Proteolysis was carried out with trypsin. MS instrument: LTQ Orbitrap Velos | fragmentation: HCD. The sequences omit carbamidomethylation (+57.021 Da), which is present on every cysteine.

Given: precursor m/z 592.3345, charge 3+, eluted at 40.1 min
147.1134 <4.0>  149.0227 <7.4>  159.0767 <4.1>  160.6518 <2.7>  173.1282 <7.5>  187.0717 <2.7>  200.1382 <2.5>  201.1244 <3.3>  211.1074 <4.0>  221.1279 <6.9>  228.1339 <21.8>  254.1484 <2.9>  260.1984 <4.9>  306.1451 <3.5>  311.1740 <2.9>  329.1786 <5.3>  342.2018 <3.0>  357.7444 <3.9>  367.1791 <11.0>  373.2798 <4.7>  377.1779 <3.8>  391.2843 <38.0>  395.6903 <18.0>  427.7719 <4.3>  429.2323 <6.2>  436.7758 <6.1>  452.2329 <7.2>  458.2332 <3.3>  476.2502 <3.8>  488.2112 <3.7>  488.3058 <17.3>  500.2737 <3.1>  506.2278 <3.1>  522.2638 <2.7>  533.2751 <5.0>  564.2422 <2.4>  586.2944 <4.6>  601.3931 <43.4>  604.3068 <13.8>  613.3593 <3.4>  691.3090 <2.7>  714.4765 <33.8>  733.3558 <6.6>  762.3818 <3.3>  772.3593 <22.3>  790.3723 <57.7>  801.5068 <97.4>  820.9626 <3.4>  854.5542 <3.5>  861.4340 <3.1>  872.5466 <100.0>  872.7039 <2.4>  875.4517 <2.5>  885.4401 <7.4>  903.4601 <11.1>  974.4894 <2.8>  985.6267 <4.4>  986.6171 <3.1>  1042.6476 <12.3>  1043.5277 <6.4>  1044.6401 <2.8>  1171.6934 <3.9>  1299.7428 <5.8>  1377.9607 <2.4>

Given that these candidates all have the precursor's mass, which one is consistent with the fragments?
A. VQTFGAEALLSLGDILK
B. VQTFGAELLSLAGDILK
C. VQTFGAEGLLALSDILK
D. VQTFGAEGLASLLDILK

Result: D, VQTFGAEGLASLLDILK.

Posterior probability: 99%
Marked peaks: y(1) = 147.1134 | y(2) = 260.1984 | y(3) = 373.2798 | y(4) = 488.3058 | y(5) = 601.3931 | y(6) = 714.4765 | y(6)++ = 357.7444 | y(7) = 801.5068 | y(8) = 872.5466 | y(8)++ = 436.7758 | y(9) = 985.6267 | y(10) = 1042.6476 | y(11) = 1171.6934 | y(13) = 1299.7428 | b(2) = 228.1339 | b(3) = 329.1786 | b(4) = 476.2502 | b(5) = 533.2751 | b(6) = 604.3068 | b(7) = 733.3558 | b(8) = 790.3723 | b(9) = 903.4601 | b(10) = 974.4894 | y(8)-H2O++ = 427.7719 | y(12)-NH3++ = 613.3593 | b(2)-NH3 = 211.1074 | b(3)-H2O = 311.1740 | b(4)-H2O = 458.2332 | b(6)-H2O = 586.2944 | b(8)-H2O = 772.3593 | b(9)-H2O = 885.4401 | b(11)-H2O = 1043.5277 | a(2) = 200.1382 | a(8) = 762.3818 | internal AS = 159.0767 | internal SL-CO = 173.1282 | internal EG = 187.0717 | internal SL = 201.1244 | internal TFG = 306.1451 | internal LLD = 342.2018 | internal SLLD = 429.2323